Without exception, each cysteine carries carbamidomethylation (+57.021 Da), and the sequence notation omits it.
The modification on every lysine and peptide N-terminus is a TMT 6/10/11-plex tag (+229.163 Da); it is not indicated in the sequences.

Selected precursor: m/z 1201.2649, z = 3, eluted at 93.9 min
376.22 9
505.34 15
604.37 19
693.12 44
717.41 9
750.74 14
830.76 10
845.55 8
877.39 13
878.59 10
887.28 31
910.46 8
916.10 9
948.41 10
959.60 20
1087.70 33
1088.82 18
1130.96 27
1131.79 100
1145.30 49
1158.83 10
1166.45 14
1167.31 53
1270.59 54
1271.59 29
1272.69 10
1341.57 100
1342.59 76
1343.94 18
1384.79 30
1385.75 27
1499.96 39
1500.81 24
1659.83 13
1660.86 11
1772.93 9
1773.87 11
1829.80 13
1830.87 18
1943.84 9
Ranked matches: {"FM(+15.99)NSGQTCVAPDYILCDPSIQNQIVEK": "99%"}
Calculated monoisotopic mass: 3600.7668 Da
Matched intensity: 67%
Backbone bonds with an ion: 14 of 26
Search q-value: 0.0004
Organism: Homo sapiens
Ions assigned:
1341.57 → b10
1342.59 → b10 isotope
1270.59 → b9
693.12 → y10++
1499.96 → b24++ or y11
1087.70 → y7
887.28 → y13++
1384.79 → y10
1271.59 → b9 isotope
1130.96 → y17++
1385.75 → y10 isotope
959.60 → y6
604.37 → y3
1088.82 → y7 isotope
505.34 → y2
1166.45 → y18++
750.74 → y11++
1659.83 → y12
1829.80 → b14
1773.87 → y13 isotope
1660.86 → y12 isotope
830.76 → y12++
1772.93 → y13
717.41 → y4
376.22 → y1
845.55 → y5
910.46 → b6

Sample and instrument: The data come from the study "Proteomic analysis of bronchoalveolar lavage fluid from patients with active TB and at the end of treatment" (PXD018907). Origin (species): Homo sapiens. Experimental condition: material: bronchoalveolar lavage fluid supernatant; mixed groups: active TB pretreatment and end of treatment in one TMT set; extract: albumin and IgG depleted, C18 StageTip fractionated peptides; fraction: fraction 6. Enzyme: trypsin. Instrument = Orbitrap Fusion Lumos; fragmentation = CID. Fragment tolerance: 0.5 m/z.